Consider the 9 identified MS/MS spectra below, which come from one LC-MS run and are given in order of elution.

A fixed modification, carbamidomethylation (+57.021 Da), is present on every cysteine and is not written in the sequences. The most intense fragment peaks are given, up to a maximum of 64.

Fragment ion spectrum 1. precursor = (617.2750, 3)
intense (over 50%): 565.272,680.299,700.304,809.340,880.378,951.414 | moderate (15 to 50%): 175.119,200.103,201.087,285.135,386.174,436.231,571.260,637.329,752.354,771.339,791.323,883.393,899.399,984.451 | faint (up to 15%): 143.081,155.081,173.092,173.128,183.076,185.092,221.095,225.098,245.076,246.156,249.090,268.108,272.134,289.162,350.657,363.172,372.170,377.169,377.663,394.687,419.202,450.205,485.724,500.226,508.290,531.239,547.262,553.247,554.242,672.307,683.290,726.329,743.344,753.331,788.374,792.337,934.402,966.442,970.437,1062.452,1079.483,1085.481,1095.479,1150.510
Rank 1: FHSQAEAQAAEDEFNR
P(correct): 99%
Labelled peaks: 880.378 y7 | 809.340 y6 | 680.299 y5 | 700.304 b6 | 951.414 y8 | 565.272 y4 | 771.339 b7 | 571.260 b5 | 436.231 y3 | 285.135 b2 | 899.399 b8 | 386.174 b7++ | 200.103 int(QA) | 175.119 y1 | 201.087 int(AE) | 791.323 y6-H2O | 753.331 b7-H2O | 173.092 int(AE-CO) | 500.226 b4 | 970.437 b9 | 485.724 b9++ | 372.170 b3 | 377.663 b7-NH3++ | 350.657 b6++ | 289.162 y2 | 531.239 y9-H2O++ | 272.134 y2-NH3 | 450.205 b8++ | 245.076 int(ED) | 672.307 a6 | 554.242 b5-NH3 | 743.344 a7 | 1062.452 y9-NH3 | 553.247 b5-H2O | 547.262 y4-H2O | 377.169 b7-H2O++ | 419.202 y3-NH3 | 225.098 int(HS) | 1150.510 y10 | 1079.483 y9 | 183.076 int(AE-H2O) | 143.081 int(AA)

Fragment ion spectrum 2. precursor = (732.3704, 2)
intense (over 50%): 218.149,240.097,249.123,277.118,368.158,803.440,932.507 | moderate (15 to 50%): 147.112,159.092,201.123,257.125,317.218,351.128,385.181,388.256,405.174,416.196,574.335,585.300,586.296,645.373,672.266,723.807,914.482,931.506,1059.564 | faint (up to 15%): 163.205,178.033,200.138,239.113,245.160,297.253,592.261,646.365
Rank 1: FEQQQASAWAVAK
P(correct): 99%
Labelled peaks: 803.440 y8 | 249.123 a2 | 218.149 y2 | 277.118 b2 | 405.174 b3 | 257.125 int(QQ) | 1059.564 y10 | 931.506 y9 | 317.218 y3 | 147.112 y1 | 645.373 y6 | 914.482 y9-NH3 | 416.196 int(ASAW) | 574.335 y5 | 585.300 y11-H2O++ | 159.092 imm(W) | 388.256 y4 | 201.123 y2-NH3 | 385.181 int(QQQ) | 200.138 y2-H2O

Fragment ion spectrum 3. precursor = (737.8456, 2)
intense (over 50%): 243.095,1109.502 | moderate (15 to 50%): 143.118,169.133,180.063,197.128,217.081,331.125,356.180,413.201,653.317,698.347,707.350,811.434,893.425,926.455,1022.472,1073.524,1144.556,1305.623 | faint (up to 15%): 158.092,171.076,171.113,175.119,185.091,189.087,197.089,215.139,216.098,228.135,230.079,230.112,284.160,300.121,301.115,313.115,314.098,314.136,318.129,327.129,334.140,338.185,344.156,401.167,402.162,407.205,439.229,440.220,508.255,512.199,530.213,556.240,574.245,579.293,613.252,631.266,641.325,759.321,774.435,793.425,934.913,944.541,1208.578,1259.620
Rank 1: TDNAFDLGTTTYR
P(correct): 99%
Labelled peaks: 698.347 y6 | 1073.524 y9 | 926.455 y8 | 217.081 b2 | 811.434 y7 | 331.125 b3 | 1144.556 y10 | 189.087 a2 | 402.162 b4 | 759.321 b7-H2O | 175.119 y1 | 641.325 y5 | 158.092 y1-NH3 | 334.140 int(AFD) | 439.229 y3 | 793.425 y7-H2O | 338.185 y2 | 301.115 int(DNA) | 314.098 b3-NH3 | 313.115 b3-H2O
Likely interfering peptide: AVPVSEWQATMTR [z=2] - 171.113 b2 | 407.205 y3 | 508.255 y4 | 579.293 y5 | 707.350 y6 | 893.425 y7 | 1022.472 y8 | 1109.502 y9 | 1208.578 y10 | 1305.623 y11

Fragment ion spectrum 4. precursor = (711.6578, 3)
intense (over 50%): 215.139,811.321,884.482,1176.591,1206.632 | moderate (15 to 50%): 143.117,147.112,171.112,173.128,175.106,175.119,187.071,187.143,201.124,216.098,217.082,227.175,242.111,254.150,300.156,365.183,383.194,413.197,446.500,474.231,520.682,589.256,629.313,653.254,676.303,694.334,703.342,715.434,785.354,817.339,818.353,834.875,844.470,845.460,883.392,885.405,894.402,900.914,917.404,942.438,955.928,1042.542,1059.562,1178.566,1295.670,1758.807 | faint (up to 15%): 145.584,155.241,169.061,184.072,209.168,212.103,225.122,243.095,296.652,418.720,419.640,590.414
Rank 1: EGLTVFRDQEFSADM(ox)TDR
P(correct): 90%
Labelled peaks: 811.321 y7 | 917.404 y15++ | 885.405 y15-CH4SO++ | 187.071 b2 | 175.119 y1 | 474.231 y4-CH4SO | 383.194 b4-H2O | 817.339 y13++ | 589.256 y5-CH4SO | 300.156 b3 | 653.254 y5 | 169.061 b2-H2O

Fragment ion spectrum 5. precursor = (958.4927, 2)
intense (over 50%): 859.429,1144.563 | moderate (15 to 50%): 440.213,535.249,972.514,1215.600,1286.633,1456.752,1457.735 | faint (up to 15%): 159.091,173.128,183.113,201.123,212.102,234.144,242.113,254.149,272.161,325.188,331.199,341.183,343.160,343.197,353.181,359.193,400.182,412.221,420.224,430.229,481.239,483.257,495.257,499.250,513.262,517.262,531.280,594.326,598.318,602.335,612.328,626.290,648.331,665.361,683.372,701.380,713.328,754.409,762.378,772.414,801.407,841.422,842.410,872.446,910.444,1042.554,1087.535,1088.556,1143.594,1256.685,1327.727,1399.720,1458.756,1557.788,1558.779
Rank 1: VTASTGLAAGDIPNLDWSK
P(correct): 99%
Labelled peaks: 859.429 y7 | 1144.563 y10 | 1215.600 y11 | 1286.633 y12 | 972.514 y8 | 535.249 y4 | 1456.752 y14 | 440.213 int(DIPN) | 420.224 y3 | 254.149 b3-H2O | 1087.535 y9 | 234.144 y2 | 183.113 b2-H2O | 201.123 b2 | 331.199 a4 | 341.183 b4-H2O | 626.290 int(PNLDW) | 648.331 y5 | 842.410 y7-NH3 | 272.161 b3 | 1399.720 y13 | 159.091 imm(W) | 1558.779 y15 M+1 | 359.193 b4 | 683.372 b8-H2O | 517.262 b6 | 212.102 int(PN) | 772.414 b9 | 612.328 b7-H2O | 499.250 b6-H2O | 701.380 b8 | 841.422 y7-H2O | 343.197 int(TGLA) | 713.328 int(PNLDWS) | 1557.788 y15 | 754.409 b9-H2O | 173.128 a2 | 325.188 int(IPN) | 762.378 y6 | 343.160 int(NLD)

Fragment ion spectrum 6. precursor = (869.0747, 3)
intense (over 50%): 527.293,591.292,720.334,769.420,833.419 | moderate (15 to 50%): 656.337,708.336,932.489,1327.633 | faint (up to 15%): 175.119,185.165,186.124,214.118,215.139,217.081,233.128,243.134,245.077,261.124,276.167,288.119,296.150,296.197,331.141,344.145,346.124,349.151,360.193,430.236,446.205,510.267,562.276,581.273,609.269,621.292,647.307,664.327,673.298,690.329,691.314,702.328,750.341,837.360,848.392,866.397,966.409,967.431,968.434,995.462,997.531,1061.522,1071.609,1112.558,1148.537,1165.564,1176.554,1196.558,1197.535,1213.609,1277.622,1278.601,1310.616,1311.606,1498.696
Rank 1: FSNPYVSAELGYTDEVIEPAM(ox)TR
P(correct): 99%
Labelled peaks: 591.292 y5 | 833.419 y7 | 527.293 y5-CH4SO | 720.334 y6 | 769.420 y7-CH4SO | 656.337 y6-CH4SO | 932.489 y8 | 708.336 b6 | 360.193 int(PYV) | 261.124 int(PY) | 691.314 b6-NH3 | 346.124 int(TDE) | 233.128 int(PY-CO) | 245.077 int(DE) | 296.150 y5++ | 1112.558 y10-CH4SO | 1061.522 y9 | 243.134 int(EL) | 1176.554 y10 | 690.329 b6-H2O | 217.081 int(TD) | 647.307 int(PYVSAE) | 1213.609 y11-CH4SO | 702.328 y6-H2O | 997.531 y9-CH4SO | 331.141 b3-H2O | 276.167 y2 | 175.119 y1 | 215.139 int(EL-CO) | 446.205 b4 | 1148.537 b11-NH3 | 288.119 int(SAE) | 349.151 b3 | 1165.564 b11 | 581.273 a5 | 609.269 b5 | 866.397 b8 | 1310.616 b12-H2O | 344.145 int(DEV) | 848.392 b8-H2O

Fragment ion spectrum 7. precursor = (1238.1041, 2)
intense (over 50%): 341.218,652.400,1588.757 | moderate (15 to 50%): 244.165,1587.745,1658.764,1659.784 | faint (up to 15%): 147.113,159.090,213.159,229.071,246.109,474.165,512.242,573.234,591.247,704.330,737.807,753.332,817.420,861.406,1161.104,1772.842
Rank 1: SGTMDVILAGGTENMSQMPTLPPK
P(correct): 90%
Labelled peaks: 341.218 y3 | 652.400 y6 | 1588.757 y15 M+1 | 1587.745 y15 | 244.165 y2 | 1658.764 y16 | 591.247 b6 | 573.234 b6-H2O | 704.330 b7 | 474.165 b5-H2O | 817.420 b8 | 213.159 int(VI) | 246.109 b3 | 147.113 y1

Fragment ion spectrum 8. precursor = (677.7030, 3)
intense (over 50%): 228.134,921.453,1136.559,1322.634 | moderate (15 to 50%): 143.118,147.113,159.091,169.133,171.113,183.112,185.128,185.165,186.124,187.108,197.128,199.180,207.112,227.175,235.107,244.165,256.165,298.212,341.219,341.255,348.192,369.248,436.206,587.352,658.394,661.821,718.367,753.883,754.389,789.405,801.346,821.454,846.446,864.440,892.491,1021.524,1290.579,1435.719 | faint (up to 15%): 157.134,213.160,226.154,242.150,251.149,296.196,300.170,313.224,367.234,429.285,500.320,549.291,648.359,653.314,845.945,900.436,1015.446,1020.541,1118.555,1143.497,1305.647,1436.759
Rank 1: GAVLLAALWDEAYASAGKPK
P(correct): 99%
Labelled peaks: 228.134 b3 | 1136.559 y11 | 1322.634 y12 | 256.165 int(LAA) | 821.454 y8 | 159.091 imm(W) | 1021.524 y10 | 235.107 int(AY) | 892.491 y9 | 244.165 y2 | 658.394 y7 | 207.112 int(AY-CO) | 369.248 int(LLAA) | 185.128 int(LA) | 789.405 y15++ | 341.219 b4 | 718.367 y13++ | 587.352 y6 | 298.212 int(LLA) | 227.175 int(LL) | 186.124 int(GK) | 661.821 y12++ | 171.113 int(AV) | 754.389 y14++ M+1 | 753.883 y14++ | 199.180 int(LL-CO) | 147.113 y1 | 1435.719 y13 | 143.118 int(AV-CO) | 185.165 int(VL-CO) | 157.134 int(LA-CO) | 300.170 int(LW) | 429.285 y4 | 242.150 y5-NH3++ | 313.224 a4 | 1118.555 y11-H2O | 500.320 y5 | 213.160 int(VL) | 845.945 y16++ | 226.154 y2-H2O | 653.314 y12-NH3++

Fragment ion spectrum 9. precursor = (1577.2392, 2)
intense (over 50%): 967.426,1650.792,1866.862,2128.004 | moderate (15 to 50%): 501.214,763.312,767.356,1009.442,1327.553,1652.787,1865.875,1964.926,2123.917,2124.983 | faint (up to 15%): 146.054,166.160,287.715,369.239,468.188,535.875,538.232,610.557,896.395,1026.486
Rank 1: FFNEQNFVYVNTPIITGSDAEGAGEMFR
P(correct): 90%
Labelled peaks: 1650.792 y16 | 967.426 y9 | 2128.004 y20 | 1327.553 y13 | 1865.875 y18 | 763.312 b6-NH3 | 1964.926 y19 | 767.356 y7 | 1009.442 b8-NH3 | 896.395 y8 | 1026.486 b8 | 538.232 b4

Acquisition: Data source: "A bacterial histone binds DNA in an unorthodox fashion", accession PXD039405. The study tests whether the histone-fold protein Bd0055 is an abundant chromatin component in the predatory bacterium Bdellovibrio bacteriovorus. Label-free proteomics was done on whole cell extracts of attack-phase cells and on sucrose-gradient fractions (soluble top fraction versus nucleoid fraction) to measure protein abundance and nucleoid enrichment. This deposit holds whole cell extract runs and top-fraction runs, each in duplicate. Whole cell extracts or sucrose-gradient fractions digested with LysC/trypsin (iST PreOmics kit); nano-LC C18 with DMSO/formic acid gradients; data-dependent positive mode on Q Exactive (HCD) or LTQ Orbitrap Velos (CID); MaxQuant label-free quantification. The protein sample was treated with trypsin for digestion. Fragmentation = HCD.